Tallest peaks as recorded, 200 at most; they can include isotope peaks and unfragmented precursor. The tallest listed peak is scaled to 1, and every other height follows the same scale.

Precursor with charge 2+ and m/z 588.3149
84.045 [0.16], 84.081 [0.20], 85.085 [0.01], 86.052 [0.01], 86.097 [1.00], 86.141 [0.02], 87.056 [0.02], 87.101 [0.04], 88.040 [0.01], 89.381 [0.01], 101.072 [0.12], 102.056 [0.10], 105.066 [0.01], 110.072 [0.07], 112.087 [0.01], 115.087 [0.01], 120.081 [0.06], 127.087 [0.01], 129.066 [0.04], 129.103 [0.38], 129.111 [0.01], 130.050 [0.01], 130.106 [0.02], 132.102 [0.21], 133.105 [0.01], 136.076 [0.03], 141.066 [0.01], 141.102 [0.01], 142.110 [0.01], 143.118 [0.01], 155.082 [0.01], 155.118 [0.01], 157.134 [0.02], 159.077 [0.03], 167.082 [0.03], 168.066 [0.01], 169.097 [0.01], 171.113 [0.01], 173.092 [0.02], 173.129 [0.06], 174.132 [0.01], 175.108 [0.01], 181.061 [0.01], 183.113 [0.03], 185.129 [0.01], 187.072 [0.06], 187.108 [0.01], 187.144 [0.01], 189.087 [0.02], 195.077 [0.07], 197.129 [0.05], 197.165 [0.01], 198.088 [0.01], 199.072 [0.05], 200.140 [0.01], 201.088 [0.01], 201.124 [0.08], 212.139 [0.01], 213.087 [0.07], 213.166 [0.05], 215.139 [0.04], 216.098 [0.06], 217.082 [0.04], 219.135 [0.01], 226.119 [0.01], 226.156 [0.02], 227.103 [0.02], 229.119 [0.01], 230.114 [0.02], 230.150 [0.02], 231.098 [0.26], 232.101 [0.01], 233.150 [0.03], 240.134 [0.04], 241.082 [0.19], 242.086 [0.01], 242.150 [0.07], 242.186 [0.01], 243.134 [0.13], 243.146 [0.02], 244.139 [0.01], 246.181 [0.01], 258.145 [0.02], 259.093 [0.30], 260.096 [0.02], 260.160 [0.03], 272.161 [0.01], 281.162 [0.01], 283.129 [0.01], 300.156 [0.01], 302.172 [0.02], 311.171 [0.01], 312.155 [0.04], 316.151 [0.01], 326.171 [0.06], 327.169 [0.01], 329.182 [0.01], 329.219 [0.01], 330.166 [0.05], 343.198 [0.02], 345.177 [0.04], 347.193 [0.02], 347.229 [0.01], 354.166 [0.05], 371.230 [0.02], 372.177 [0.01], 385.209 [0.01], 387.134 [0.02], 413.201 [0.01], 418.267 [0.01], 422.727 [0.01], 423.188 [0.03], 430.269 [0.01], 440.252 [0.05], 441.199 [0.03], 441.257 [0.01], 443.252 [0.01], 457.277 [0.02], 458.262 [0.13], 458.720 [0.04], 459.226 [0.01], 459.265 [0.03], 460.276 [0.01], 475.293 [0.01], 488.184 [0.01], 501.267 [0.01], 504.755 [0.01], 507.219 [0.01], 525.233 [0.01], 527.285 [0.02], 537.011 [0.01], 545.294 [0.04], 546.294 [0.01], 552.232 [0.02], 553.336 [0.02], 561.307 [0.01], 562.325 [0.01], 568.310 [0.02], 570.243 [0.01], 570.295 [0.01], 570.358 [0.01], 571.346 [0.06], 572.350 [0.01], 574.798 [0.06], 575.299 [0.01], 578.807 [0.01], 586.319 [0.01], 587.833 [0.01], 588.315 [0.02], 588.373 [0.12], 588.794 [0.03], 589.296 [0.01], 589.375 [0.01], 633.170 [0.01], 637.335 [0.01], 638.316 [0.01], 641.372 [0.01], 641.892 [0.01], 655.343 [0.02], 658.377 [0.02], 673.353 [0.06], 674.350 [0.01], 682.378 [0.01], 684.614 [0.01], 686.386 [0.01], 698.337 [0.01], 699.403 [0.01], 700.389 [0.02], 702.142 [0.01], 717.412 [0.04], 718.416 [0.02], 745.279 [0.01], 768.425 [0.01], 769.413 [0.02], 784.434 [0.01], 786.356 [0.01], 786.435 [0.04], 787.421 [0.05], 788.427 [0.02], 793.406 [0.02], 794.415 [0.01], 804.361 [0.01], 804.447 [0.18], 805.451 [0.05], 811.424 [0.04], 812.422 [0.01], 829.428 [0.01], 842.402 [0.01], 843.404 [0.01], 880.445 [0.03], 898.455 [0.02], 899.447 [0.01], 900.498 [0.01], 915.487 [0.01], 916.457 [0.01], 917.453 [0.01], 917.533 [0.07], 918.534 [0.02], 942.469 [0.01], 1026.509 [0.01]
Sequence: EEISEKLSQL
Posterior probability: 99%
Molecular formula: C50H86N12O20 | Precursor error: +6.0 ppm | Bond coverage: 7 of 9 | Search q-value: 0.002 | Protein: Spectrin beta chain, non-erythrocytic 2 (SPTBN2, O15020) | Protein positions: 1982-1991 | Protein's organism: Homo sapiens | Residues the ladder does not order: E5-K6
Ions assigned:
84.045 → imm E-H2O
84.081 → imm K-NH3
85.085 → imm K-NH3 iso1
86.097 → imm L/I
87.101 → imm L/I iso1
101.072 → imm Q
102.056 → a1
132.102 → y1
133.105 → y1 iso1
173.129 → internal IS-CO
174.132 → internal IS-CO iso1
183.113 → internal IS-H2O
189.087 → internal SE-CO
198.088 → internal SQ-H2O
199.072 → internal SE-H2O
201.124 → internal IS
216.098 → internal SQ
217.082 → internal SE
230.150 → internal EK-CO
231.098 → a2
232.101 → a2 iso1
240.134 → internal EK-H2O
241.082 → b2-H2O
242.086 → b2-H2O iso1
242.150 → y2-H2O
242.186 → internal KL
243.134 → y2-NH3
244.139 → y2-NH3 iso1
258.145 → internal EK
259.093 → b2
260.096 → b2 iso1
260.160 → y2
327.169 → internal SEK-H2O
329.182 → y3-H2O
329.219 → internal KLS
330.166 → y3-NH3
345.177 → internal SEK
347.193 → y3
354.166 → b3-H2O
371.230 → internal EKL
372.177 → b3
441.199 → b4-H2O
443.252 → y4-NH3
457.277 → internal KLSQ
458.262 → internal ISEK
459.265 → internal ISEK iso1
460.276 → y4
570.243 → b5-H2O
570.358 → y5-H2O
571.346 → y5-NH3
572.350 → y5-NH3 iso1
588.315 → prec^2+
698.337 → b6-H2O
699.403 → y6-H2O
700.389 → y6-NH3
717.412 → y6
718.416 → y6 iso1
786.435 → y7-H2O
787.421 → y7-NH3
788.427 → y7-NH3 iso1
804.447 → y7
805.451 → y7 iso1
811.424 → b7-H2O
812.422 → b7-H2O iso1
829.428 → b7
898.455 → b8-H2O
900.498 → y8-NH3
916.457 → b8
917.453 → b8 iso1
917.533 → y8
918.534 → y8 iso1
1026.509 → b9-H2O

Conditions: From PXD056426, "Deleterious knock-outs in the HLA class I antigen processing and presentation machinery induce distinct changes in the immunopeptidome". The sample was obtained from Homo sapiens. Sample details: strain: HAP1; material: cultured cells; extract: HLA class I immunopeptides (W6/32 immunoprecipitation). Which protease was used? None; the peptides were measured undigested. Spectra were recorded on Q Exactive HF using HCD fragmentation.